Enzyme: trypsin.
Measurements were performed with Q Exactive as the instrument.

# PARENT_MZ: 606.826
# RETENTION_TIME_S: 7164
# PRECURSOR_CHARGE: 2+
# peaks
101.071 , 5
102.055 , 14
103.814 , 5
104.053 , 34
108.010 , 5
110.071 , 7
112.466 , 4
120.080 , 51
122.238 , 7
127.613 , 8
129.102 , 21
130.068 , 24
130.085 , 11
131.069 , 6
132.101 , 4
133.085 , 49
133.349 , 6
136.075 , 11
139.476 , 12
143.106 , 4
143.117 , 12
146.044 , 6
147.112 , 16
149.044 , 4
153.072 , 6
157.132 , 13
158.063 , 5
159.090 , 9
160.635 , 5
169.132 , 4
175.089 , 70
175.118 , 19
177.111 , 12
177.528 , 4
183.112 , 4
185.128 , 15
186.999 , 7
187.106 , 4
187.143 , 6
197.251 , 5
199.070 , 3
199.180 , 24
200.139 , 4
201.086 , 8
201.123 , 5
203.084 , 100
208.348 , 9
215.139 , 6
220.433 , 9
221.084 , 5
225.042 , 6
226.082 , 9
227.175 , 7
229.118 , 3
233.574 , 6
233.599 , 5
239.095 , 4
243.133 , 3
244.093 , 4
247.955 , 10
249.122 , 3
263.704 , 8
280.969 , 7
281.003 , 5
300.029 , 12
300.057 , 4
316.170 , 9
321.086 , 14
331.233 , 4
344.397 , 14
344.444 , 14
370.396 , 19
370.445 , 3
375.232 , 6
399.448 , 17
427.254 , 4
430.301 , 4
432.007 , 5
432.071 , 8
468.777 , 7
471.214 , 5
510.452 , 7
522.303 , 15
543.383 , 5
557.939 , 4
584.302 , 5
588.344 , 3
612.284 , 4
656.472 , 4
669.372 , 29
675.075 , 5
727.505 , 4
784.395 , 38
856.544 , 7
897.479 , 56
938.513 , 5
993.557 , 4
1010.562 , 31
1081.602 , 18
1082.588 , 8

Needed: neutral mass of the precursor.
Applying (m/z − 1.00728) × 2 yields 1211.637 Da.

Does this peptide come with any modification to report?
None to report.

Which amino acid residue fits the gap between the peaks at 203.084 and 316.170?
Observed 113.086, residue mass 113.084, matched to leucine or isoleucine (L/I).

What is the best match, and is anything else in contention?
1. MALLDFFLSR [near certain, 99%]

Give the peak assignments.
104.053 = imm(M), 120.080 = imm(F), 157.132 = internal AL-CO, 175.089 = a2, 175.118 = y1, 183.112 = internal LS-H2O, 185.128 = internal AL, 199.180 = internal LL-CO, 201.123 = internal LS, 203.084 = b2, 227.175 = internal LL, 229.118 = internal LD, 316.170 = b3, 375.232 = y3, 522.303 = y4, 669.372 = y5, 784.395 = y6, 897.479 = y7, 1010.562 = y8, 1081.602 = y9

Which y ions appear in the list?
y1, y3, y4, y5, y6, y7, y8 and y9.

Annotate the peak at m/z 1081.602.
The ion y9 gives the peak at m/z 1081.602; it corresponds to the last 9 residues (ALLDFFLSR), charge 1+.

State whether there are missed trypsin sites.
No missed sites.

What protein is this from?
Cell division topological specificity factor (minE, P0A736, Escherichia coli), residues 1 to 10.